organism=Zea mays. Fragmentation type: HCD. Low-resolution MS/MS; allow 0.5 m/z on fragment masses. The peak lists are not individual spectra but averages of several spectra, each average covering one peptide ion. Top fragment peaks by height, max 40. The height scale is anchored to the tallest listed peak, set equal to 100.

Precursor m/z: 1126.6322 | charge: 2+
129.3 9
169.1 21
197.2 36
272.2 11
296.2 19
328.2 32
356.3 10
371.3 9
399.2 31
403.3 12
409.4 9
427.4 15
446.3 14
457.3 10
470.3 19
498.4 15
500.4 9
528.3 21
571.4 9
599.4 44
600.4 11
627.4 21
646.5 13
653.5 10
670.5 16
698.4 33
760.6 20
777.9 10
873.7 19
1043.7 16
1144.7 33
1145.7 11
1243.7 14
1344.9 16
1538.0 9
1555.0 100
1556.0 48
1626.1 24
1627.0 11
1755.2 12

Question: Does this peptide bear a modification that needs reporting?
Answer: Nope.

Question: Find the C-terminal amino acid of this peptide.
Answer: Lysine, written K.

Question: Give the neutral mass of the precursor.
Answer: Using (m/z − 1.00728) × 2, the mass is 2251.250 Da.

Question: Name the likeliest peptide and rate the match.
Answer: VPVMAEAPLTVTGLLNSLGLEK
Chance of being right: 0.99
Other possibilities: none

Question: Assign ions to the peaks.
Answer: 169.1 -> a2, 197.2 -> b2, 296.2 -> b3, 371.3 -> y3-18, 399.2 -> a4, 409.4 -> b4-18, 427.4 -> b4, 446.3 -> y4, 470.3 -> a5, 498.4 -> b5, 599.4 -> a6, 627.4 -> b6, 646.5 -> y6, 670.5 -> a7, 698.4 -> b7, 760.6 -> y7, 873.7 -> y8, 1043.7 -> y10, 1144.7 -> y11, 1145.7 -> y11 isotope, 1243.7 -> y12, 1344.9 -> y13, 1538.0 -> y15-17, 1555.0 -> y15, 1556.0 -> y15 isotope, 1626.1 -> y16, 1627.0 -> y16 isotope, 1755.2 -> y17

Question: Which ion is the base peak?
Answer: Peak m/z 1555.0 -> y15: the last 15 residues (PLTVTGLLNSLGLEK), charge 1+.

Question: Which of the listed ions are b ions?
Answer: b2, b3, b4, b5, b6 and b7.

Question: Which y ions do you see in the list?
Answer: y4, y6, y7, y8, y10, y11, y12, y13, y15, y16 and y17.